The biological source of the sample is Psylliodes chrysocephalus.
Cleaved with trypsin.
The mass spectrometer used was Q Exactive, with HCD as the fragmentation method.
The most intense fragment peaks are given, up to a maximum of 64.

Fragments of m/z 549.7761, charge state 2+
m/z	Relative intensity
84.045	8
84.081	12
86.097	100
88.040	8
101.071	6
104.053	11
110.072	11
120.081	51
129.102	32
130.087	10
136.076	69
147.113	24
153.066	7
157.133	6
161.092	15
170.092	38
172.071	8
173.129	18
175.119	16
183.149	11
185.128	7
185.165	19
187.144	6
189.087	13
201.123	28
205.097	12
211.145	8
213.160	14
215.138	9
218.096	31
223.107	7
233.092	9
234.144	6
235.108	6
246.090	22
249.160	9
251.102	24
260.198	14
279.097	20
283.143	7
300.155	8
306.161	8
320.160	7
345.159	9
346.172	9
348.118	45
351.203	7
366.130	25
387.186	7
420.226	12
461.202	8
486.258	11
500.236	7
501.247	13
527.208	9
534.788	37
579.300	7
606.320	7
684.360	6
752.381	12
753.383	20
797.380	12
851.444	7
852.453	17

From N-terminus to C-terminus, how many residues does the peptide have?
9 residues in total.

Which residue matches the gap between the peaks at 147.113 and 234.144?
The distance between the peaks is 87.031, which fits the residue mass of serine (S), 87.032.

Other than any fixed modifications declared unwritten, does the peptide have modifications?
No modification to report.

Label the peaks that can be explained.
mz,ion
84.081,K-NH3 immonium
86.097,L/I immonium
88.040,D immonium
129.102,y(1)-H2O
130.087,y(1)-NH3
136.076,Y immonium
147.113,y(1)
161.092,a(2)
189.087,b(2)
234.144,y(2)
420.226,y(3)
797.380,y(6)

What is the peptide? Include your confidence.
TSIDYVWSK [secure]